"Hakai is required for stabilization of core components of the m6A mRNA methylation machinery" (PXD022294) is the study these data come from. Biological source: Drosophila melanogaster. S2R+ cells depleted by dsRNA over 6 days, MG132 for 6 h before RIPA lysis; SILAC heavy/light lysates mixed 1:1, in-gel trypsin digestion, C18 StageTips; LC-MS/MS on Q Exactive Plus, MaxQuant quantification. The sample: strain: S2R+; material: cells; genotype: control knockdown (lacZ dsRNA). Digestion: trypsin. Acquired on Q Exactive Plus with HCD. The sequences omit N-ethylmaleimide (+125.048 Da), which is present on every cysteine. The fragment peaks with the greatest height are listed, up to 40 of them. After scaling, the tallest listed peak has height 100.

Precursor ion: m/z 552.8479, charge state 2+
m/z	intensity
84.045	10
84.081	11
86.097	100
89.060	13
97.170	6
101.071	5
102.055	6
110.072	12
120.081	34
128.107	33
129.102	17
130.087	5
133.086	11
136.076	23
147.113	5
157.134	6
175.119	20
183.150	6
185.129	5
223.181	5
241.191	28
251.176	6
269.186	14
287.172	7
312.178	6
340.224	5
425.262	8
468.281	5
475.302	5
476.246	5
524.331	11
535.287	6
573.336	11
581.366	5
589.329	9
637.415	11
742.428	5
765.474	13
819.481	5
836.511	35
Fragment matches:
84.045: Imm-Q-NH3
86.097: Imm-L/I
101.071: Imm-Q
110.072: Imm-H
128.107: a1
157.134: LA-CO internal
175.119: y1
185.129: LA internal
241.191: a2
251.176: b2-H2O
269.186: b2
312.178: y2
340.224: b3
425.262: y3
468.281: b4
475.302: y8^2
524.331: y4
581.366: b5
637.415: y5
765.474: y6
819.481: y7-NH3
836.511: y7
Peptide: [Acetyl]-LLAQLVLHR [highly likely]
Molecular formula: C51H89N15O12 | Share of listed intensity explained: 65% | Backbone bonds with an ion: 8 of 8 | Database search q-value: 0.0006 | Protein match: LP02352p (Dmel\CG18596, Q9VD22) | Location: 840-848 | Species: Drosophila melanogaster | Precursor neutral mass: 1103.681 Da | Residues whose order the peaks leave open: none